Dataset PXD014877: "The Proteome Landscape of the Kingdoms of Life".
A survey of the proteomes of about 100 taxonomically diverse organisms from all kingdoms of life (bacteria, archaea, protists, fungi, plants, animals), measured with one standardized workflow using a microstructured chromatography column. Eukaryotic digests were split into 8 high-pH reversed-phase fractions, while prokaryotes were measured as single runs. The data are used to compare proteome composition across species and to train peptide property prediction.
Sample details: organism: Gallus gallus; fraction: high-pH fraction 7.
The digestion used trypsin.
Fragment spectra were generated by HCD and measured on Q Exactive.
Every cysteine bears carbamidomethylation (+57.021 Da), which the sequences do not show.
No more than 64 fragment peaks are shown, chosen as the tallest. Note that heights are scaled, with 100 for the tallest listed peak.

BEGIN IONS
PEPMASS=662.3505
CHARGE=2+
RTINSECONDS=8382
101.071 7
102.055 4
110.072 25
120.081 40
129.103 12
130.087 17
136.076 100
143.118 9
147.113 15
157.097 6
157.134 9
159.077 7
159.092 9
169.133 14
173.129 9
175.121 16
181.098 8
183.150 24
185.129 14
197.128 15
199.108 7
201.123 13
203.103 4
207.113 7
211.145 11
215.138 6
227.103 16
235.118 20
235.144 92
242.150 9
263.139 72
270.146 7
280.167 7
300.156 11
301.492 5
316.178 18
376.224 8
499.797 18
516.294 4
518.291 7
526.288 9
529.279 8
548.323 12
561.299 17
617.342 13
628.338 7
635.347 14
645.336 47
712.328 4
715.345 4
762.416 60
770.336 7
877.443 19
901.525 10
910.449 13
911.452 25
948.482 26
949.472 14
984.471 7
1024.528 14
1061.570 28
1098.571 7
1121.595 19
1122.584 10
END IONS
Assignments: y1 +K (147.11); y5 (518.29); y7 +PF (762.42); y8 +D (877.44); y9 +A (948.48); y10 +L (1061.57); b2 +YV (263.14); b3 +L (376.22); y1-H2O (129.10); y1-NH3 (130.09); a2 (235.14); internal-LA-CO (157.13); internal-IS-CO (173.13); internal-LA (185.13); internal-IS (201.12); internal-LAD (300.16); internal-PFNGI (529.28); imm F (120.08); imm Y (136.08)
What it could be:
1) YVLADPFNGISK, 99%
Monoisotopic mass: 1322.6871 Da; Matched intensity: 51%; Cleavages seen: 6 of 11; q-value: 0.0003; Observed mass: 1322.686 Da